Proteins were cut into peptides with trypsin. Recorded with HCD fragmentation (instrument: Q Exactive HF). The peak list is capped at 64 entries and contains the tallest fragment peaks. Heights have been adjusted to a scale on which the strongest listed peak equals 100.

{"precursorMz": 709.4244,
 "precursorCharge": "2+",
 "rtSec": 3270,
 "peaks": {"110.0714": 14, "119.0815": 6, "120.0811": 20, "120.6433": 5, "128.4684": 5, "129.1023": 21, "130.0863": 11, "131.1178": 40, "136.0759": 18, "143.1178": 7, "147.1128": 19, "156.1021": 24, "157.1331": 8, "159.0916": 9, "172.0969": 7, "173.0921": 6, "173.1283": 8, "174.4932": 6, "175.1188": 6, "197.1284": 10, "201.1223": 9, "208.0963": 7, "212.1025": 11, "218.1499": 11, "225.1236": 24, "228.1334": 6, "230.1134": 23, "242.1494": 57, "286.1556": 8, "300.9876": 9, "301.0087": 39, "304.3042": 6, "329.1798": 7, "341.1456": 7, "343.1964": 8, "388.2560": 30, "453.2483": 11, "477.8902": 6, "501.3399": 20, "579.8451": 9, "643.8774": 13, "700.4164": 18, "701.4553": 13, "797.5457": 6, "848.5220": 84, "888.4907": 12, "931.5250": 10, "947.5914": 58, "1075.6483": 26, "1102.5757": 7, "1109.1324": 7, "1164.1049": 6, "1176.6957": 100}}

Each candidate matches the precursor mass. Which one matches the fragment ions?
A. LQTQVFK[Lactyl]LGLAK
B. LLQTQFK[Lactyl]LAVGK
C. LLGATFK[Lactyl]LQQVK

Answer: A, LQTQVFK[Lactyl]LGLAK.

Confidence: probable, 90%
Matched peaks: 147.1128 y1 | 218.1499 y2 | 388.2560 y4 | 501.3399 y5 | 701.4553 y6 | 848.5220 y7 | 947.5914 y8 | 1075.6483 y9 | 1176.6957 y10 | 242.1494 b2 | 343.1964 b3 | 129.1023 y1-H2O | 130.0863 y1-NH3 | 201.1223 y2-NH3 | 579.8451 y10-H2O 2+ | 643.8774 y11-H2O 2+ | 225.1236 b2-NH3 | 453.2483 b4-H2O | 700.4164 p-H2O 2+ | 212.1025 int(QT-H2O) | 228.1334 int(QV) | 230.1134 int(QT) | 329.1798 int(TQV) | 120.0811 F immonium